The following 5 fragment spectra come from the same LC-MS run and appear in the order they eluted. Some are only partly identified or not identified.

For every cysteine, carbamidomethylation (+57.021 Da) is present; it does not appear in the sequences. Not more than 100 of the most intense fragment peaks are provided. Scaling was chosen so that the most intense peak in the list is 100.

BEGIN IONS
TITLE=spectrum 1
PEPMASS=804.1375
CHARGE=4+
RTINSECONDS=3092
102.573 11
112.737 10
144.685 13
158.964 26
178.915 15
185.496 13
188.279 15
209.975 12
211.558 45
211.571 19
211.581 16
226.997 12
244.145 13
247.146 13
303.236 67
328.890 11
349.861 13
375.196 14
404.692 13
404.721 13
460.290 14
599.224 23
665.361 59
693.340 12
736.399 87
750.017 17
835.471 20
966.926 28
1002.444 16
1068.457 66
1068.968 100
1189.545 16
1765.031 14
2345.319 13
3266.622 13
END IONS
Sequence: KQELMTEYQAHETDTGSADLQVAFLTER as its M+2 isotope
Certainty: uncertain, 60%
Peak identities:
y5 665.36
y6 736.40
y7 835.47
b19^2 1068.46
b17-NH3^2 966.93
b18-NH3^2 1002.44

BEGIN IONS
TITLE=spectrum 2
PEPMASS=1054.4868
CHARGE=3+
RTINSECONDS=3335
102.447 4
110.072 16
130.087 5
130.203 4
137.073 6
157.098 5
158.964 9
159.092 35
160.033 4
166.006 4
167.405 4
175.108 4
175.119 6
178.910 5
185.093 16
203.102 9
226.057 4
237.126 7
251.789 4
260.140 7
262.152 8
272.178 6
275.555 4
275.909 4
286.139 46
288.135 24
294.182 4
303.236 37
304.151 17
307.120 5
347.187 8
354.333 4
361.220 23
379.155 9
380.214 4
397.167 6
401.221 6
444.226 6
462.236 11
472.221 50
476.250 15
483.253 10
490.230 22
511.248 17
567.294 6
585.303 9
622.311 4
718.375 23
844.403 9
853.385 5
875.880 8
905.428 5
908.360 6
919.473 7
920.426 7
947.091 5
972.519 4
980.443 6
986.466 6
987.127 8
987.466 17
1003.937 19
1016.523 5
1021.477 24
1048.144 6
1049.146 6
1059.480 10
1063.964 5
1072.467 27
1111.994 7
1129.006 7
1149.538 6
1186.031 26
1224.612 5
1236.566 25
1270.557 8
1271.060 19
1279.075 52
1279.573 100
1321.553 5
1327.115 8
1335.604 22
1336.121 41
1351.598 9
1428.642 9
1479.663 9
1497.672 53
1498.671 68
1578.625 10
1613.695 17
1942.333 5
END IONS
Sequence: TTTWIWNLHANAHDFDSQTSDLEDVSR as its M+2 isotope
Certainty: secure, 99%
Peak identities:
y1 175.12
y2 262.15
y3 361.22
y4 476.25
y6 718.38
y8 920.43
y9 1021.48
y9^2 511.25
y10 1149.54
y11 1236.57
y12 1351.60
y13 1498.67
y14 1613.70
y15^2 875.88
y18^2 1003.94
y19^2 1072.47
y20^2 1129.01
y21^2 1186.03
y22^2 1279.08
y23^2 1335.60
y24^2 1428.64
b2 203.10
b3 304.15
b4 490.23
b8 1016.52
b10 1224.61
y19-NH3^2 1063.96
y22-NH3^2 1270.56
y23-NH3^2 1327.12
b2-H2O 185.09
b3-H2O 286.14
b4-H2O 472.22
b5-H2O 585.30
b19-NH3^2 1111.99
a2 175.11
a4 462.24
precursor-NH3^3 1048.14
TW-CO internal 260.14
TW internal 288.14
TWI internal 401.22
imm. H 110.07
imm. W 159.09
y22-NH3^2+i 1271.06
y22^2+i 1279.57

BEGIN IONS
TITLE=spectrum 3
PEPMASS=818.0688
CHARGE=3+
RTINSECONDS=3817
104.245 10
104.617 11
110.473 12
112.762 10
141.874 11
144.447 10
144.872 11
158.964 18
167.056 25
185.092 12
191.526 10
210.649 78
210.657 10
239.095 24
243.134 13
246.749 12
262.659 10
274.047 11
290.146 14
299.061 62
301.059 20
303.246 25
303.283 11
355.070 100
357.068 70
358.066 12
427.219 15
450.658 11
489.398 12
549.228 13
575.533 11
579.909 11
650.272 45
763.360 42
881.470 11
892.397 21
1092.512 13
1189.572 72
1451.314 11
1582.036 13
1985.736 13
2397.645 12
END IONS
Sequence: LEANLGSFTVTEPSIELTSGDDR as its M+1 isotope
Certainty: probable, 90%
Peak identities:
y2 290.15
y5 549.23
y6 650.27
y7 763.36
y8 892.40
y10 1092.51
y11 1189.57
b2 243.13
VTEP internal 427.22

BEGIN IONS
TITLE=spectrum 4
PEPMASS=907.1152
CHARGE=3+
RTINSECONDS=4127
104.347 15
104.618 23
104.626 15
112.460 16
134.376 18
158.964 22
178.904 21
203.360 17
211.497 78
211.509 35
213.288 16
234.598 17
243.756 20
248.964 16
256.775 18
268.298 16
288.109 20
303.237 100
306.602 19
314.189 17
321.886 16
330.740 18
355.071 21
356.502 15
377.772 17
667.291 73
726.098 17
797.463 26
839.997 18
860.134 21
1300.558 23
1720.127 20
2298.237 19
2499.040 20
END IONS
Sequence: EALQFLLAQQYLNM(ox)GTTIGSSDSSK as its M+1 isotope
Certainty: uncertain, 60%
Peak identities:
y7 667.29
y13 1300.56
b7-H2O 797.46

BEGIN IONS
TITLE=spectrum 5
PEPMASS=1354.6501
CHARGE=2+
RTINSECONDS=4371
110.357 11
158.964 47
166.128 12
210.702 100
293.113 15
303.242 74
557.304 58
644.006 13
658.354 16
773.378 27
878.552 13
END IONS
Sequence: EYLLGQFASWNYFQSVDTPANQK as its M+2 isotope
Certainty: uncertain, 60%
Peak identities:
y5 557.30
y6 658.35
y7 773.38
b2 293.11

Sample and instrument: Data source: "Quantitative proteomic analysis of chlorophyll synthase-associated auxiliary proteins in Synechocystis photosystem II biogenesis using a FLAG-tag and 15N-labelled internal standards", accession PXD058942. The sample originates from Synechocystis sp. PCC 6803. Thylakoid membranes solubilized with dodecyl-maltoside and glycol-diosgenin; anti-FLAG immunoaffinity purification of FLAG-ChlG; eluate spiked with 15N-labelled concatenated peptide standard; Lys-C/trypsin digestion; LC-MS/MS on Q Exactive HF. Sample details: strain: FLAG-ChlG/ΔchlG/ΔhliC; genotype: FLAG-tagged ChlG, chlG deletion, hliC knockout; material: thylakoid membranes; treatment: high light (300 µmol photons m-2 s-1); time: 2 h high light; medium: BG11; extract: anti-FLAG pulldown of FLAG-ChlG complexes. Proteins were digested with trypsin. Source instrument: Q Exactive HF.